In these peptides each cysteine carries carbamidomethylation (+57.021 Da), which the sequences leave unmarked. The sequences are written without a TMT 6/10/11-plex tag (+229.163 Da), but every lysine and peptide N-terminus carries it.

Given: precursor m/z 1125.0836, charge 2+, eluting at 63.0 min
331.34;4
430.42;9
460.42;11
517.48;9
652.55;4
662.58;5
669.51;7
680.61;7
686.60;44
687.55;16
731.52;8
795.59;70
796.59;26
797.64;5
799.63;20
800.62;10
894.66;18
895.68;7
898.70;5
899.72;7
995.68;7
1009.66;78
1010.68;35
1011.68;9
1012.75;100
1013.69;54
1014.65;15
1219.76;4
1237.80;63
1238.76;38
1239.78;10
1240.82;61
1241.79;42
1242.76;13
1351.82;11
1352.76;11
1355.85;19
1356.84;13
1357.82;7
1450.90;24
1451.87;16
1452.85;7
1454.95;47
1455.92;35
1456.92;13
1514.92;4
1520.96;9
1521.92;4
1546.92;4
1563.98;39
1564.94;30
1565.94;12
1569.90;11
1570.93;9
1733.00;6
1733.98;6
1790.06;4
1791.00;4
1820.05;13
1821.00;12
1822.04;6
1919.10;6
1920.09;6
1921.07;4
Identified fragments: 331.34 (b1) | 430.42 (b2) | 460.42 (y3) | 517.48 (b3) | 652.55 (a4) | 662.58 (b4-H2O) | 680.61 (b4) | 686.60 (y5) | 687.55 (y5 isotope) | 795.59 (b5) | 796.59 (b5 isotope) | 799.63 (y6) | 800.62 (y6 isotope) | 894.66 (b6) | 895.68 (b6 isotope) | 898.70 (y7) | 995.68 (y8-NH3) | 1009.66 (b7) | 1010.68 (b7 isotope) | 1012.75 (y8) | 1013.69 (y8 isotope) | 1219.76 (b9-H2O) | 1237.80 (b9) | 1238.76 (b9 isotope) | 1240.82 (y10) | 1241.79 (y10 isotope) | 1351.82 (b10) | 1352.76 (b10 isotope) | 1355.85 (y11) | 1356.84 (y11 isotope) | 1450.90 (b11) | 1451.87 (b11 isotope) | 1454.95 (y12) | 1455.92 (y12 isotope) | 1546.92 (b12-NH3) | 1563.98 (b12) | 1564.94 (b12 isotope) | 1569.90 (y13) | 1570.93 (y13 isotope) | 1733.00 (y14) | 1733.98 (y14 isotope) | 1790.06 (b14) | 1791.00 (b14 isotope) | 1820.05 (y15) | 1821.00 (y15 isotope) | 1919.10 (y16) | 1920.09 (y16 isotope)
Best candidate: TVSYDVDLDNVLPEWVR 99%
Elemental formula: C99[13C]4H158N23[15N]O32 | Theoretical neutral mass: 2248.1579 Da | Precursor mass error: -2.3 ppm | Bonds covered: 12 of 16 | Neutral mass: 2248.153 Da | Specificity: one end was not made by the enzyme | Stretches of unproven order: L8-D9, P13-E14, W15-R17

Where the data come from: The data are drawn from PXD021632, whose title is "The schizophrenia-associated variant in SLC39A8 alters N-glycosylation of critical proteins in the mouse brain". Recorded for this sample: organism: Mus musculus; material: cerebral cortex; time: adult; extract: N-glycopeptides (HILIC and multi-lectin enrichment, PNGase F deglycosylated); fraction: 8. The protease used was trypsin. Acquisition details: instrument Orbitrap Fusion Lumos, fragmentation CID. Fragment m/z values are accurate only to about 0.5.